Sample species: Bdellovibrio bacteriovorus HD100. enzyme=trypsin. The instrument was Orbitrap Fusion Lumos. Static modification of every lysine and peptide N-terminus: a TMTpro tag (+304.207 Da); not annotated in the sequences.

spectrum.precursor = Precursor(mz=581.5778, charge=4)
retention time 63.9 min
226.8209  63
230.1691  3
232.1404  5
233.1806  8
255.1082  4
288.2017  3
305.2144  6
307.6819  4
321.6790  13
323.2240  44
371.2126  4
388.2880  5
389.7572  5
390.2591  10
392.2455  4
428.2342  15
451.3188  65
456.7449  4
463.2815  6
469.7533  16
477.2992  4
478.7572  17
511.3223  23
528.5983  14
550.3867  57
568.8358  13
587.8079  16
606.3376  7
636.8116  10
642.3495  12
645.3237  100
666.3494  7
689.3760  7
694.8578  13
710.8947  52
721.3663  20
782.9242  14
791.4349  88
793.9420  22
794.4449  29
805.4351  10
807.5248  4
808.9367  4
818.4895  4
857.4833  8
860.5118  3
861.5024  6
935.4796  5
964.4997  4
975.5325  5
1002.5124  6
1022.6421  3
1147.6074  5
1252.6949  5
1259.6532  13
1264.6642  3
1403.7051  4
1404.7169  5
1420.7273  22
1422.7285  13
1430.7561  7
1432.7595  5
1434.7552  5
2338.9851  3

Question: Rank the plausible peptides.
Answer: AEHVNTFADVQGSIVK
How sure: 99%

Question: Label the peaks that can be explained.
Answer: b9++ 645.3237; y1 451.3188; y2 550.3867; b6++ 478.7572; b6-H2O++ 469.7533; b8++ 587.8079; b5++ 428.2342; b10++ 694.8578; b3++ 321.6790; b3 642.3495; b9-NH3++ 636.8116; intact tag 305.2144; b4++ 371.2126; a2 477.2992; y5 807.5248

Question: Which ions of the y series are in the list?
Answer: y1, y2 and y5.

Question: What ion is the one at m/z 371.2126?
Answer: The signal at m/z 371.2126 is annotated b4++: the first 4 residues (AEHV), charge 2+.